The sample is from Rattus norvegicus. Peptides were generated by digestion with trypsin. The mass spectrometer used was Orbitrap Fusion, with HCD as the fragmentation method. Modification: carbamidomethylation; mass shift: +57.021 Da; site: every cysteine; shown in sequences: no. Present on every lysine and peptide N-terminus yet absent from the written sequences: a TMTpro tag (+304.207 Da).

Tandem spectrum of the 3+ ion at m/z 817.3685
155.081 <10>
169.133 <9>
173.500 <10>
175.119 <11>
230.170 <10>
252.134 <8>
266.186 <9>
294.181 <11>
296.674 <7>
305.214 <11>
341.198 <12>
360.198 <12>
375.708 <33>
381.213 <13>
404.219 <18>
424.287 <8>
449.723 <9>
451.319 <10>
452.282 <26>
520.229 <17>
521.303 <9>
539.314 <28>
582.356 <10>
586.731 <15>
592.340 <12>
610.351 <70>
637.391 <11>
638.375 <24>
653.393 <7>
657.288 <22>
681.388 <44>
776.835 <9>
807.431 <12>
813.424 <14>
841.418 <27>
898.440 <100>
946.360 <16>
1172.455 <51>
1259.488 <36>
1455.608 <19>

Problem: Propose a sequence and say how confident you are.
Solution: FSAACGPPVSPECEHCGQR 99%

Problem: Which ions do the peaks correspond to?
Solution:
mz,ion
898.44,b6
610.35,b3
1172.46,y9
681.39,b4
1259.49,y10
539.31,b2
841.42,b5
452.28,b1
657.29,y5
1455.61,y12
520.23,y4
946.36,y7
586.73,y9²⁺
813.42,a5
381.21,internal PPVS
592.34,b3-H2O
360.20,y3
175.12,y1
294.18,internal PPV
305.21,tag ion
582.36,a3
155.08,internal GP
776.84,y13²⁺
521.30,b2-H2O
424.29,a1
252.13,internal GPP
653.39,a4